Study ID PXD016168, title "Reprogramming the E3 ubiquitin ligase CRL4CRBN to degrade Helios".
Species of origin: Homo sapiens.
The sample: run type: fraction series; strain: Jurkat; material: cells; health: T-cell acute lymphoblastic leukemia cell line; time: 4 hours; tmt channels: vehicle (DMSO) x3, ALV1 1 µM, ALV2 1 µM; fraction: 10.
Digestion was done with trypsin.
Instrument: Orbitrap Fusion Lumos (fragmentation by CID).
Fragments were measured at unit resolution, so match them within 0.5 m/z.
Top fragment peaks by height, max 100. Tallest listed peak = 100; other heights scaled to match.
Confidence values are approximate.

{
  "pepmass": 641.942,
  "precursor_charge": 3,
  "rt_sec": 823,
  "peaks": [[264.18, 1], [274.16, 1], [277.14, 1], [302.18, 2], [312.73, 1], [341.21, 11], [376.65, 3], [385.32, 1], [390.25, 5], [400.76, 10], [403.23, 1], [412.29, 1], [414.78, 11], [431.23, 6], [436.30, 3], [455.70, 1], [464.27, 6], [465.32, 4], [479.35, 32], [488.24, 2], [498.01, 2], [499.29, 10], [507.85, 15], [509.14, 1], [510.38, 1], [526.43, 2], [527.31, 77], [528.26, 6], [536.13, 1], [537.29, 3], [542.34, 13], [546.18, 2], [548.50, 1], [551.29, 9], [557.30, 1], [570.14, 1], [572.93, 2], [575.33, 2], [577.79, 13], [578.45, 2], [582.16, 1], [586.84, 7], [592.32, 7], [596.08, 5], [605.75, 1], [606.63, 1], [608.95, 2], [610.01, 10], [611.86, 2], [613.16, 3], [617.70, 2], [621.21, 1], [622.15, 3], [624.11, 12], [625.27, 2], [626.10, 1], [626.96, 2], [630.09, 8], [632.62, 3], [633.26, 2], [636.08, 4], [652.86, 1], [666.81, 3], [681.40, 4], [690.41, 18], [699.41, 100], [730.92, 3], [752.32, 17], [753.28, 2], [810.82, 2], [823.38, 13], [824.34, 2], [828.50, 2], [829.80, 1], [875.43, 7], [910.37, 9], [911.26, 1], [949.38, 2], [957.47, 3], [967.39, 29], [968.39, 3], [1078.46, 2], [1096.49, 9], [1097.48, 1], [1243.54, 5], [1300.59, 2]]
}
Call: (tmt)-C(cam)HPGFEGSAC(cam)QC(cam)ER
Certainty: 99%
Also possible: none close
PTMs: a TMT 6/10/11-plex tag on the N-terminus, carbamidomethylation on C1, carbamidomethylation on C10 and carbamidomethylation on C12 | Formula: C74[13C]4H119N24[15N]O26S3 | Calculated monoisotopic mass: 1922.8025 Da | Intensity explained: 79% | Cleavages seen: 12 of 13 | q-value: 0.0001 | Protein match: Integrin beta-2 (ITGB2, P05107) | Observed mass: 1922.804 Da
Fragment matches: 341.21 (b4(2+)), 376.65 (y5(2+)), 390.25 (b1), 414.78 (b5(2+)), 464.27 (y3), 479.35 (b6(2+)), 499.29 (a2), 507.85 (b7(2+)), 527.31 (b2), 528.26 (b2 iso1), 542.34 (b8-H2O(2+)), 551.29 (b8(2+)), 577.79 (b9-H2O(2+)), 586.84 (b9(2+)), 592.32 (y4), 636.08 (parent-H2O(3+)), 666.81 (b10(2+)), 681.40 (b4), 690.41 (y12-H2O(2+)), 699.41 (y12(2+)), 730.92 (b11(2+)), 752.32 (y5), 753.28 (y5 iso1), 823.38 (y6), 824.34 (y6 iso1), 828.50 (b5), 875.43 (b13(2+)), 910.37 (y7), 911.26 (y7 iso1), 949.38 (y8-H2O), 957.47 (b6), 967.39 (y8), 968.39 (y8 iso1), 1096.49 (y9), 1097.48 (y9 iso1), 1243.54 (y10), 1300.59 (y11)